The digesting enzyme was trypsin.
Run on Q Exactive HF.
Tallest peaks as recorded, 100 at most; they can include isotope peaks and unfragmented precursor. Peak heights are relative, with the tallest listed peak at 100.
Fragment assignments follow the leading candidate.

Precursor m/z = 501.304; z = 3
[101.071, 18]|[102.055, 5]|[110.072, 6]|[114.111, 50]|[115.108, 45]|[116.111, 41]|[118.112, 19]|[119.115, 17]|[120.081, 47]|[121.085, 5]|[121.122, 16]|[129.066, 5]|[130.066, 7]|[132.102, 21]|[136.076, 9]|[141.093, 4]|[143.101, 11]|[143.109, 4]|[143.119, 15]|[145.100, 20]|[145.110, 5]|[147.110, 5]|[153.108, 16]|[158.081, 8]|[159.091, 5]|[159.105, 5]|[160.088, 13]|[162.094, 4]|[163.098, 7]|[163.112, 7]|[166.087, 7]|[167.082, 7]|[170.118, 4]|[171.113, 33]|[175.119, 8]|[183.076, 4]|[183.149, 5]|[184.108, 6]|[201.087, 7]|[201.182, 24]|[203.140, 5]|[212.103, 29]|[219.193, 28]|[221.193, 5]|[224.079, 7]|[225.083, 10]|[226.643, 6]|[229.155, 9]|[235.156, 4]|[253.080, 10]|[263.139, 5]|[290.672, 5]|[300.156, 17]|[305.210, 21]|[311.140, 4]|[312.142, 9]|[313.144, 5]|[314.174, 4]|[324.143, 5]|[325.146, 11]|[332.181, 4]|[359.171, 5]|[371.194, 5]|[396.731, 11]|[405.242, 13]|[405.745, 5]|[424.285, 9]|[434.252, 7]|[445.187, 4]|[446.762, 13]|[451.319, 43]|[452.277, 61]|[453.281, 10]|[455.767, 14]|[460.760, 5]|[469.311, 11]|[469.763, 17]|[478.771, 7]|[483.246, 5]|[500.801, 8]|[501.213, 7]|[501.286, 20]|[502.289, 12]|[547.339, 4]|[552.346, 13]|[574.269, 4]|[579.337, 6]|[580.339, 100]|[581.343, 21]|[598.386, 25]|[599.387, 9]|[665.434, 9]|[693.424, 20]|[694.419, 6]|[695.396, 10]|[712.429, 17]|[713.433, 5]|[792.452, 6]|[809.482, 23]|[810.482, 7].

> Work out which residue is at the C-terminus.
Lysine, K.

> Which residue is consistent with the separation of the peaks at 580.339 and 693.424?
With a residue mass of 113.084, leucine or isoleucine (L/I) matches the gap of 113.085.

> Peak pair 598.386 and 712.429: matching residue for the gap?
Observed 114.043, residue mass 114.043, matched to asparagine (N).

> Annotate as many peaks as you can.
580.339 -> b2, 452.277 -> b1, 114.111 -> tag reporter, 115.108 -> tag reporter, 451.319 -> y1, 116.111 -> tag reporter, 598.386 -> y2, 809.482 -> y4, 305.210 -> whole tag, 581.343 -> b2 13C, 693.424 -> b3, 118.112 -> tag reporter, 101.071 -> imm(Q), 712.429 -> y3, 119.115 -> tag reporter, 121.122 -> tag reporter, 405.242 -> y4++, 552.346 -> a2, 396.731 -> y4-NH3++, 695.396 -> y3-NH3, 453.281 -> b1 13C, 424.285 -> a1, 665.434 -> a3, 599.387 -> y2 13C, 810.482 -> y4 13C, 694.419 -> y3-H2O, 792.452 -> y4-NH3, 359.171 -> int PNF, 405.745 -> y4++ 13C, 713.433 -> y3 13C

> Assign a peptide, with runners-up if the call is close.
1. [+304.2054]-FQIPNFK[+304.2054]	firm, 99%

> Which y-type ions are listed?
y1, y2, y3 and y4.

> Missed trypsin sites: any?
Missed sites: 0.

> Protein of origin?
PRA1 family protein (C7M84_016698, A0A3R7QF06), residues 25 to 31.